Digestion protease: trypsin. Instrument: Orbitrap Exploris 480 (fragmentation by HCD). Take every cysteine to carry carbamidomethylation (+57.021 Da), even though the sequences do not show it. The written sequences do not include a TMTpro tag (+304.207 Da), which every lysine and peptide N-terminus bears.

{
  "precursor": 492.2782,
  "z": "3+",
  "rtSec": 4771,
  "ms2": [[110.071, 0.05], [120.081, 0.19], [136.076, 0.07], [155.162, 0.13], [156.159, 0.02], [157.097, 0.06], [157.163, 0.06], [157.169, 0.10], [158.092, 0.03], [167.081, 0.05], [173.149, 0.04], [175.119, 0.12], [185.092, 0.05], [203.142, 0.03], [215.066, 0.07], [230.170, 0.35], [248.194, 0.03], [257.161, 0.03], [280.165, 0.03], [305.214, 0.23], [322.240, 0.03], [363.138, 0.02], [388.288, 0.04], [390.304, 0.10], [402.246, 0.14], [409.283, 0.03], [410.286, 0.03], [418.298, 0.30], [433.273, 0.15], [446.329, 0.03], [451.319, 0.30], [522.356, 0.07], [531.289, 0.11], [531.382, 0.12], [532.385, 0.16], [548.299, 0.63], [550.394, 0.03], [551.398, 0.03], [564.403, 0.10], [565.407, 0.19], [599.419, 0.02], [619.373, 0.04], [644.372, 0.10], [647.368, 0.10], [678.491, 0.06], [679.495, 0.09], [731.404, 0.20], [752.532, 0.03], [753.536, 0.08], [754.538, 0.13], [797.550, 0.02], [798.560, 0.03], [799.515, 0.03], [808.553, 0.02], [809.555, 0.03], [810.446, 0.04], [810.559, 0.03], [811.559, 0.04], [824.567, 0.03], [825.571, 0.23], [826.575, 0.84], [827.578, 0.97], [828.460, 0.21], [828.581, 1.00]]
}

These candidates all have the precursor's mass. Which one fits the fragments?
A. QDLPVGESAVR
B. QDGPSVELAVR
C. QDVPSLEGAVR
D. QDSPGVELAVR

Final answer: C, QDVPSLEGAVR. b and y ions that find a matching peak: 3 for A, 3 for B, 9 for C and 3 for D.

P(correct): 99%
Fragment annotation: 158.092 [y1-NH3] | 175.119 [y1] | 257.161 [y2-NH3] | 305.214 [tag ion] | 402.246 [y4] | 433.273 [b1] | 531.289 [y5] | 548.299 [b2] | 619.373 [a3] | 644.372 [y6] | 647.368 [b3] | 731.404 [y7] | 810.446 [y8-H2O] | 828.460 [y8]